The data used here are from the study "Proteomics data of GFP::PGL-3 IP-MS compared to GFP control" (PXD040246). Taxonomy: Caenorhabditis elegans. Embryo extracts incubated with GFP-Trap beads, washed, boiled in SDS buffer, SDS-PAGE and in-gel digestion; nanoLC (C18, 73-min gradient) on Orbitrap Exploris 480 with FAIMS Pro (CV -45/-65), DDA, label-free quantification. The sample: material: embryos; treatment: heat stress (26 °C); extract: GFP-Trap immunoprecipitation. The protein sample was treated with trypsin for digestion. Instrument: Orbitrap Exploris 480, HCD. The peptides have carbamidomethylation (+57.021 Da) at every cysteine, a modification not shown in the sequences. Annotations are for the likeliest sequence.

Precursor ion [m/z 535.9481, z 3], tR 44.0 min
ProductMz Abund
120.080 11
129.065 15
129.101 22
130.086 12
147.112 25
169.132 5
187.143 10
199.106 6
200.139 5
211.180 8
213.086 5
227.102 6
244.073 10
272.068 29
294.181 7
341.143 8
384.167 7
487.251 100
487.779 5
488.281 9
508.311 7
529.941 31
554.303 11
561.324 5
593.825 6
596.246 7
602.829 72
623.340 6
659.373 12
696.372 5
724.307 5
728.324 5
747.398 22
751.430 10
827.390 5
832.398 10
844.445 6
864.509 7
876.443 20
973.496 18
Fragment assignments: y1 147.112 | y2 294.181 | y4 508.311 | y5 623.340 | y6 751.430 | y7 864.509 | y9^2 554.303 | y10^2 602.829 | y11^2 659.373 | y1-H2O 129.101 | y1-NH3 130.086 | y8-H2O^2 487.779 | y8-NH3^2 488.281 | y10-H2O^2 593.825 | b2-NH3 272.068 | b3-H2O 384.167 | b5-H2O 596.246 | b6-H2O 724.307 | p-H2O^3 529.941 | PD internal 213.086 | PDQ internal 341.143 | F immonium 120.080
Best hit: QCLPDQLKDLTFK [0.99]
Theoretical neutral mass: 1604.8232 Da
Intensity explained: 55%
Backbone bonds with an ion: 9 of 12
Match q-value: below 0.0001
Residues the ladder does not order: Q1-C2, D5-Q6, L10-T11